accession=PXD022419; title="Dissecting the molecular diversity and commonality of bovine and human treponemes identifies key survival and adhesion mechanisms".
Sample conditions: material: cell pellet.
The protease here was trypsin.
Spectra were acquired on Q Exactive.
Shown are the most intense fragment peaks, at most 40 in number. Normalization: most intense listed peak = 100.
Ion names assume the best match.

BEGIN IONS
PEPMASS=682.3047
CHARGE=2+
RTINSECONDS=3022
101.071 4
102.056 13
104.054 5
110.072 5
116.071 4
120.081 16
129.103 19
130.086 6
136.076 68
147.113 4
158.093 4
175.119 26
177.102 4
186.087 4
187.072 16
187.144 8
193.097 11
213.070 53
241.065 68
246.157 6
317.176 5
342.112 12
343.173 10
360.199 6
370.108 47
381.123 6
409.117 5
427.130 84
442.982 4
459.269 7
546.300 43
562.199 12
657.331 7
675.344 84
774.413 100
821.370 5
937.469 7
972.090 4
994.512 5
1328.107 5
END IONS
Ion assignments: 102.06 = Imm-E, 136.08 = Imm-Y, 158.09 = y1-17, 175.12 = y1, 186.09 = int NA, 187.07 = int EG, 213.07 = a2, 241.07 = b2, 246.16 = y2, 342.11 = a3, 343.17 = y3-17, 360.20 = y3, 370.11 = b3, 409.12 = b4-18, 427.13 = b4, 459.27 = y4, 546.30 = y5, 657.33 = y6-18, 675.34 = y6, 774.41 = y7, 937.47 = y8
Proposed peptide: C[Pyro-carbamidomethyl]PEGYVESVNAR, 75%; or anything else, 25%
Neutral mass: 1362.595 Da